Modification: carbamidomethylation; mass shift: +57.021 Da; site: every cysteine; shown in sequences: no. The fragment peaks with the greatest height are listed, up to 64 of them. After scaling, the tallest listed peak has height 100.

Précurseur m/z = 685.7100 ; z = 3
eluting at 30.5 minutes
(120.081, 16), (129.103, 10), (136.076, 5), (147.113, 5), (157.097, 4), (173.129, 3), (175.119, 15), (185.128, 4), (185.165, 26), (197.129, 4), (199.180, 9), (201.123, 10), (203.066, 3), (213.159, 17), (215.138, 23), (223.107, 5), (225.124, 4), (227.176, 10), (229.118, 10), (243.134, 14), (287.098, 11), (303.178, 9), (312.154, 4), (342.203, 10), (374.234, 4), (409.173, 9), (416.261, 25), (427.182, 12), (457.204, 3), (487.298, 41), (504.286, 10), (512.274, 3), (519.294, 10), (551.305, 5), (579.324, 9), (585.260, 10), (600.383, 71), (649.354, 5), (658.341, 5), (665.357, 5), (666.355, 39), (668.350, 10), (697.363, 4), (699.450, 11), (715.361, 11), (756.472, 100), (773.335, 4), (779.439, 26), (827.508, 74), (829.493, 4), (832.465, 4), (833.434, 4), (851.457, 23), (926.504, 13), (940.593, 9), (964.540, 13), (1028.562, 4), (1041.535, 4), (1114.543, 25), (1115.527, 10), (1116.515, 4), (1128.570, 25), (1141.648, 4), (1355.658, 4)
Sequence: VIESTQGLGN(deam)DLAGVLALQR
Conf.: leaning
Competing matches: VIESTQGLGNDLAGVLALQR as its M+1 isotope (doubtful)
A deamidated peptide is hard to tell from a heavier isotope of the unmodified one.
From protein: Spectrin beta chain, non-erythrocytic 2 (SPTBN2, O15020)
Location: 980-999
Peak assignments (best match): 129.103 = int(GV-CO); 157.097 = int(GV); 175.119 = y1+; 185.128 = int(LA); 185.165 = a2+; 201.123 = int(DL-CO); 213.159 = b2+; 215.138 = int(IE-CO); 225.124 = int(IE-H2O); 229.118 = int(DL); 243.134 = int(IE); 303.178 = y2+; 342.203 = b3+; 416.261 = y3+; 487.298 = y4+; 512.274 = b5-H2O+; 600.383 = y5+; 658.341 = b6+; 699.450 = y6+; 715.361 = b7+; 756.472 = y7+; 827.508 = y8+; 940.593 = y9+; 1115.527 = b11+

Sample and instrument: The sample analysed here came from Homo sapiens. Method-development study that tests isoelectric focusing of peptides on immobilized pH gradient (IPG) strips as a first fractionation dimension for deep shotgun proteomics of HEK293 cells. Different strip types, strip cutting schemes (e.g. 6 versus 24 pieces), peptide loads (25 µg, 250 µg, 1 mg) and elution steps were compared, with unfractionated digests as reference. The sample: run type: fraction series; strain: HEK293; material: cells; fraction: 07. The peptides result from digestion with trypsin. MS/MS fragmentation: HCD.